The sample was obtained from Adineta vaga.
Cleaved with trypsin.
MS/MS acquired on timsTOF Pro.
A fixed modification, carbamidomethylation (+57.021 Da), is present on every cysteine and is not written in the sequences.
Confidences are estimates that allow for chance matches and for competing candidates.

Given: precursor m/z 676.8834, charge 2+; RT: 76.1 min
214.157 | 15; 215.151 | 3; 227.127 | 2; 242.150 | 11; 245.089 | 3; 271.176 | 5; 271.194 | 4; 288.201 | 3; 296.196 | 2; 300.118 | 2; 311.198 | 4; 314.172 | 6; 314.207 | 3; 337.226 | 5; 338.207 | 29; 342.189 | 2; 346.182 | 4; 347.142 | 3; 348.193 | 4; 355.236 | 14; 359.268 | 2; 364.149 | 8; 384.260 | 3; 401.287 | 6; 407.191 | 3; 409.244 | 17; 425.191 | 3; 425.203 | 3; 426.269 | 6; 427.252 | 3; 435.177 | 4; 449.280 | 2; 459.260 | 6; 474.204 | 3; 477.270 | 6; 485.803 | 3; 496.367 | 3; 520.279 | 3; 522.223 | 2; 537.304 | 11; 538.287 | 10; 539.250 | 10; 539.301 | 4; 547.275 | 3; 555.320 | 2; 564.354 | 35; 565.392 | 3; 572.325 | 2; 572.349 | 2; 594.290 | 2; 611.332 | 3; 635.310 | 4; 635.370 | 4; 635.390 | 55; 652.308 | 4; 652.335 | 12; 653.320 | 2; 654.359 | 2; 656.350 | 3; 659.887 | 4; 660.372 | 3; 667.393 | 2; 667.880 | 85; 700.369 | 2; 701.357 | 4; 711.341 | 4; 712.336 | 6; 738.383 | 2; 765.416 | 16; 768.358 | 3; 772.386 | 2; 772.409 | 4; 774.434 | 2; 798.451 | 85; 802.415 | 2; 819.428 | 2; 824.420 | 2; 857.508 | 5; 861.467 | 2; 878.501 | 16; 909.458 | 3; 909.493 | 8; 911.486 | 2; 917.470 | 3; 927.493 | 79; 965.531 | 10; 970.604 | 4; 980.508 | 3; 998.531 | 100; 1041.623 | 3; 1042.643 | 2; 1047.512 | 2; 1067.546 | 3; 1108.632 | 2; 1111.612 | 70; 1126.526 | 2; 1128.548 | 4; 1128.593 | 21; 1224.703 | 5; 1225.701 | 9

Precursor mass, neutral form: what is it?
1351.752 Da, from (m/z − 1.00728) × 2.

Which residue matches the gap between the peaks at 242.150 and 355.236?
The gap comes to 113.086. The residue that fits is leucine or isoleucine (L/I), residue mass 113.084.

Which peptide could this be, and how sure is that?
QLLAEYAYLLR
ID confidence: 0.99

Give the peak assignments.
a2 (214.16) | b2 (242.15) | y2-NH3 (271.18) | y2 (288.20) | int(LAE) (314.17) | b3-H2O (337.23) | b3-NH3 (338.21) | int(AYL) (348.19) | b3 (355.24) | int(AEY) (364.15) | y3-NH3 (384.26) | y3 (401.29) | b4-NH3 (409.24) | b4 (426.27) | int(LLAE) (427.25) | b5-H2O (537.30) | b5-NH3 (538.29) | b5 (555.32) | y4 (564.35) | y5 (635.39) | p-H2O++ (667.88) | b6-H2O (700.37) | b6-NH3 (701.36) | b7-NH3 (772.39) | y6 (798.45) | y7-H2O (909.49) | y7 (927.49) | y8-H2O (980.51) | y8 (998.53) | y9 (1111.61) | y10 (1224.70)

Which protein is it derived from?
tRNA (guanine-N(7)-)-methyltransferase (EDS130_LOCUS2647, A0A813PRI7, Adineta ricciae), residues 168 to 178 (other genes whose proteins hold it: 6).

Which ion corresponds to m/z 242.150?
m/z 242.150 is b2: the first 2 residues (QL), charge 1+.

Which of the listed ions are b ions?
b2, b3, b4 and b5.

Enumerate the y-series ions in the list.
y2, y3, y4, y5, y6, y7, y8, y9 and y10.